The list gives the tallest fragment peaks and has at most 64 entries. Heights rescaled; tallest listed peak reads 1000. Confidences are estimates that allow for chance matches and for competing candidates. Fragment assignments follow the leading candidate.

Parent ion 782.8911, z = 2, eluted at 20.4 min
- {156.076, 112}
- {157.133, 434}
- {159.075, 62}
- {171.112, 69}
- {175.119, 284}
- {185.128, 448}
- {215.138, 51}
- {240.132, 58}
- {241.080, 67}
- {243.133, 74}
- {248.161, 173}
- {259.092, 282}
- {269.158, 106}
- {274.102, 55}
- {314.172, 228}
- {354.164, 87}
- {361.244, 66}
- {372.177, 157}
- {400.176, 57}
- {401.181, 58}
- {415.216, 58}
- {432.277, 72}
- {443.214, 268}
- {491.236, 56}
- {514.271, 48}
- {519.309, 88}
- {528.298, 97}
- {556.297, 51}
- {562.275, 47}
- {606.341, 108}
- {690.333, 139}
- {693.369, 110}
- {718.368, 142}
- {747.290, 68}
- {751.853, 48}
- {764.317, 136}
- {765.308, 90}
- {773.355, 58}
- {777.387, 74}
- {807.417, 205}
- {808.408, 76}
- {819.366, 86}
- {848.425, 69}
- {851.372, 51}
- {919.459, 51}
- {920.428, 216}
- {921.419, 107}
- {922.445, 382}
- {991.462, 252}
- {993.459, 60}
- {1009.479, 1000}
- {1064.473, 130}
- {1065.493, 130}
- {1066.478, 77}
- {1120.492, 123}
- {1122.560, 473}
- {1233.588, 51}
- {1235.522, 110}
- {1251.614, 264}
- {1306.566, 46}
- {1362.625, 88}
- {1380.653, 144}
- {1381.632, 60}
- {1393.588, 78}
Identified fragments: y2 +TK at 248.161, y3 +I at 361.244, y4 +A at 432.277, y5 +S at 519.309, y6 +S at 606.341, y7 +S at 693.369, y8 +N at 807.417, y9 +D at 922.445, y10 +S at 1009.479, y11 +L at 1122.560, y12 +E at 1251.614, y13 +E at 1380.653, b2 +AL at 185.128, b3 +E at 314.172, b4 +E at 443.214, b5 +L at 556.297, y10-H2O at 991.462, y12-H2O at 1233.588, y13-H2O at 1362.625, a2 at 157.133, a4 at 415.216, SA internal at 159.075, IT internal at 215.138, EE-H2O internal at 241.080, LE internal at 243.133, EE internal at 259.092, LEE-H2O internal at 354.164, LEE internal at 372.177
Hits:
  ALEELSDNSSSAITK [99%]
PTMs: none
Elemental formula: C64H109N17O28
Explained intensity: 64%
Cleavages seen: 12 of 14
Neutral mass: 1563.768 Da
Residues whose order the peaks leave open: A1-L2, T14-K15

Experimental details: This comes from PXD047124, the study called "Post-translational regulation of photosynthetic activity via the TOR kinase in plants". The sample under study is from Nicotiana benthamiana. The sample: material: leaf; treatment: AZD-8055 (TOR inhibitor); dose: 10 µM. Peptides were generated by digestion with trypsin. MS instrument: Q Exactive | fragmentation: HCD.